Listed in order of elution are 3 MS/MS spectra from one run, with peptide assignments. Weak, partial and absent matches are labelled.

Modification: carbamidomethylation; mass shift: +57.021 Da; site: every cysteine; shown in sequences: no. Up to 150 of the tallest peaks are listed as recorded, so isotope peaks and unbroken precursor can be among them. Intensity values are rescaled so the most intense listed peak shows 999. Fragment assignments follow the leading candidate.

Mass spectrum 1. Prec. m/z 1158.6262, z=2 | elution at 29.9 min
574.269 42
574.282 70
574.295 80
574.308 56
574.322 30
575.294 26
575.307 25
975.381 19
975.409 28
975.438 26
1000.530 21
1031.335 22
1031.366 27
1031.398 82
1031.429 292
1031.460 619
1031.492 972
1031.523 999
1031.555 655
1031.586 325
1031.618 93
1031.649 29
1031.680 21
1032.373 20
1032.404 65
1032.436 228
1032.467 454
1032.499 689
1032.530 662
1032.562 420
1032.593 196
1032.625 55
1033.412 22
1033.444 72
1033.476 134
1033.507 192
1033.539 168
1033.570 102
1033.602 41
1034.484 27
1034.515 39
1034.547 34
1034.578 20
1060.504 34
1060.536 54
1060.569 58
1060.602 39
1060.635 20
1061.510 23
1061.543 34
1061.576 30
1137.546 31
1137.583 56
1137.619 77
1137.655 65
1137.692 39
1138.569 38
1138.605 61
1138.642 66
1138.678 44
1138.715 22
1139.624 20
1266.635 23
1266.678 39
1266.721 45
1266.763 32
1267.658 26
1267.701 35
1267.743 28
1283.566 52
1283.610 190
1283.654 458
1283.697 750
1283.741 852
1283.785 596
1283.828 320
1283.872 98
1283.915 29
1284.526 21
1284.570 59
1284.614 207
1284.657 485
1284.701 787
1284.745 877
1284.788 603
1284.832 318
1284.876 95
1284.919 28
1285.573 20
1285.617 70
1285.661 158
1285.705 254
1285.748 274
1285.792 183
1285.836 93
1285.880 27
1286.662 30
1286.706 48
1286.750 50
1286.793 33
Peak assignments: nothing assigned
Best hit: not identified

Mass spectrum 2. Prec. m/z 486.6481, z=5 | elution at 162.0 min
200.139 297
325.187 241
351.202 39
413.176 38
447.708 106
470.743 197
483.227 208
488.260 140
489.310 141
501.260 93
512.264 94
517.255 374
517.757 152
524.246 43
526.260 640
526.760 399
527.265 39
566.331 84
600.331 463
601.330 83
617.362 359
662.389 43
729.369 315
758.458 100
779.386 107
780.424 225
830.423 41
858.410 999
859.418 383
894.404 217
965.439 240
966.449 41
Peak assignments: nothing assigned
Best hit: no peptide assigned

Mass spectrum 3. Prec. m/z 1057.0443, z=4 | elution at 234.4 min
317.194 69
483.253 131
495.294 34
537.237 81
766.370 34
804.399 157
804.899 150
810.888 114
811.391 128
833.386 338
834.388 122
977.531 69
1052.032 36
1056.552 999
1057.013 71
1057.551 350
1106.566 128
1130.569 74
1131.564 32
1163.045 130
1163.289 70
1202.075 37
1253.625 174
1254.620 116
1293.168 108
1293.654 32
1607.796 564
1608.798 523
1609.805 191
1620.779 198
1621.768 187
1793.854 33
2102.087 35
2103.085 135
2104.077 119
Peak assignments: nothing assigned
Best hit: none found

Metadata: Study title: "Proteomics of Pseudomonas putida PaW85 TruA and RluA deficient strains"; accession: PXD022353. Material from Pseudomonas putida KT2440 was analysed. Experimental condition: strain: PaW85 (KT2440 isogenic); material: whole cells; genotype: wild type; medium: M9 glucose + casamino acids; time: mid-log phase. The protein sample was treated with trypsin for digestion. The instrument used was LTQ Orbitrap XL.